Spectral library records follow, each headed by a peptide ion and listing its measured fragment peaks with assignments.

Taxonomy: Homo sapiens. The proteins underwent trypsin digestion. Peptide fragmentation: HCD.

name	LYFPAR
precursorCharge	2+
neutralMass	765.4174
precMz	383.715
	[120.081, 23] (F immonium)
	[136.075, 55] (Y immonium)
	[145.467, 2]
	[175.118, 22] (y1)
	[222.898, 3]
	[228.564, 3]
	[246.179, 3]
	[249.159, 57] (a2)
	[261.211, 3]
	[277.154, 18] (b2)
	[277.538, 3]
	[283.144, 3]
	[284.008, 6]
	[308.665, 3]
	[326.180, 6] (y3-17)
	[343.207, 42] (y3)
	[352.120, 4]
	[401.494, 4]
	[490.276, 100] (y4)
	[506.334, 5]
	[529.832, 4]
	[653.336, 36] (y5)
Reliability: fairly confident